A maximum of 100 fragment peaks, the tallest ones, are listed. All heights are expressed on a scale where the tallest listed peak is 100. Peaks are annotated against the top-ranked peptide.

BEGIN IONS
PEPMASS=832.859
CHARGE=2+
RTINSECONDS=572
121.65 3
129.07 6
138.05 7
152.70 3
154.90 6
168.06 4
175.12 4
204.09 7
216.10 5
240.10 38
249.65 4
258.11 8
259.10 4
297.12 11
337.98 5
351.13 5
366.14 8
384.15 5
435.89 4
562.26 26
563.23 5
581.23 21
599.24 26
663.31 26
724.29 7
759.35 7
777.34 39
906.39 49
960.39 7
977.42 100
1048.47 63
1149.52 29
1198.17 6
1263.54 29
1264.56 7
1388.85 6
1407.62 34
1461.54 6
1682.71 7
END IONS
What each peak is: y1 = 175.12, internal NT = 216.10, b2-H2O = 240.10, b2 = 258.11, internal GSN = 259.10, b3-H2O = 297.12, b4-H2O = 384.15, y5 = 562.26, b6-H2O = 599.24, y6 = 663.31, y7 = 777.34, y8 = 906.39, y9-NH3 = 960.39, y9 = 977.42, y10 = 1048.47, y11 = 1149.52, y14 = 1407.62
Top hit: EQGSNTAAENTGSNER (prob. 99%)
PTMs: none; Chemical formula: C62H101N23O31; Cleavages seen: 9 of 15; Source protein: Tyrosine-protein phosphatase non-receptor type substrate 1 (SIRPA, P78324); Taxon: Homo sapiens; Measured neutral mass: 1663.703 Da

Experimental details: Organism of origin: Homo sapiens. Sample details: material: brain tissue, Brodmann area 39; extract: sarkosyl-insoluble fraction; clinical group: corticobasal degeneration. Protein digestion was performed with trypsin. Precursors were fragmented using HCD; instrument: Q Exactive HF.